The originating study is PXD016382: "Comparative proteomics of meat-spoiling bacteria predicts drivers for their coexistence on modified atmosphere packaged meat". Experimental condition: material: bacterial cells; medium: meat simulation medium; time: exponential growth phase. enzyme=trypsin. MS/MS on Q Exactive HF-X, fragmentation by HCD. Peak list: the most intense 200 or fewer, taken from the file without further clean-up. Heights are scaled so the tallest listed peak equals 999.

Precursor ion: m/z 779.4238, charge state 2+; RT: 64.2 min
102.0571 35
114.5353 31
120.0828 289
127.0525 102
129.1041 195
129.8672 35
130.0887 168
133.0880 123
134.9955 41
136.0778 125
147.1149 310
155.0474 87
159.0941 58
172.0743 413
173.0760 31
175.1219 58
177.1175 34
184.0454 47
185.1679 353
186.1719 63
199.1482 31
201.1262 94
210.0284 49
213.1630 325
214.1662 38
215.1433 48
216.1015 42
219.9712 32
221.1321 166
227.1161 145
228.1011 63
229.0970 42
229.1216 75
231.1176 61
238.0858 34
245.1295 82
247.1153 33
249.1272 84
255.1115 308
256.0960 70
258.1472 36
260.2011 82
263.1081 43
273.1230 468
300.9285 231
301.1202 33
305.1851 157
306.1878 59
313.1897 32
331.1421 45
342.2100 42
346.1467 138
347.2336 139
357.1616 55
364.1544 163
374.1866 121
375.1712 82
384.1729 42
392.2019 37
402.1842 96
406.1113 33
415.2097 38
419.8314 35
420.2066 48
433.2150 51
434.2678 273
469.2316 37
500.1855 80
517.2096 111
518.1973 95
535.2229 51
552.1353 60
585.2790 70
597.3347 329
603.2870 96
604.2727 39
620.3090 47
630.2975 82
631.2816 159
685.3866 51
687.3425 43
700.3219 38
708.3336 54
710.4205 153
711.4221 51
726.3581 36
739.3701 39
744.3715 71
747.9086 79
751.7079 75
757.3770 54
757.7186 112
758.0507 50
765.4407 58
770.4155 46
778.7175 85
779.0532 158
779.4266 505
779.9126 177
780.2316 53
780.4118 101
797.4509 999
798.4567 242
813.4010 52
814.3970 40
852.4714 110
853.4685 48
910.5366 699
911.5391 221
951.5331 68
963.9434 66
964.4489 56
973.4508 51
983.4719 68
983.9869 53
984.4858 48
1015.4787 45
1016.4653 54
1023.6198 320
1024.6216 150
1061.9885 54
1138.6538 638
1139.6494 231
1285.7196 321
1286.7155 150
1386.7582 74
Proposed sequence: GNTFDLLSLYSSLK
Confidence: firm
Also possible: none found
PTMs: none | Chemical formula: C71H112N16O23 | Theoretical neutral mass: 1556.8086 Da | Mass error: +15.7 ppm | Cleavages seen: 12 of 13 | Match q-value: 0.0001 | Order taken from the database: G1-N2
Fragment assignments:
  147.1149 y(1) +K
  260.2011 y(2) +L
  347.2336 y(3) +S
  434.2678 y(4) +S
  597.3347 y(5) +Y
  710.4205 y(6) +L
  797.4509 y(7) +S
  910.5366 y(8) +L
  1023.6198 y(9) +L
  1138.6538 y(10) +D
  1285.7196 y(11) +F
  1386.7582 y(12) +T
  172.0743 b(2) +GN
  273.1230 b(3) +T
  535.2229 b(5) +FD
  129.1041 y(1)-H2O
  130.0887 y(1)-NH3
  155.0474 b(2)-NH3
  255.1115 b(3)-H2O
  256.0960 b(3)-NH3
  402.1842 b(4)-H2O
  517.2096 b(5)-H2O
  518.1973 b(5)-NH3
  630.2975 b(6)-H2O
  631.2816 b(6)-NH3
  744.3715 b(7)-NH3
  245.1295 a(3)
  770.4155 parent-H2O(2+)
  779.4266 parent(2+)
  201.1262 internal LS
  216.1015 internal NT
  221.1321 internal TF-CO
  229.1216 internal DL
  231.1176 internal TF-H2O
  249.1272 internal TF
  263.1081 internal FD
  342.2100 internal DLL
  346.1467 internal TFD-H2O
  364.1544 internal TFD
  120.0828 Imm-F
  136.0778 Imm-Y
  173.0760 b(2) isotope
  711.4221 y(6) isotope
  798.4567 y(7) isotope
  911.5391 y(8) isotope
  1024.6216 y(9) isotope
  1139.6494 y(10) isotope
  1286.7155 y(11) isotope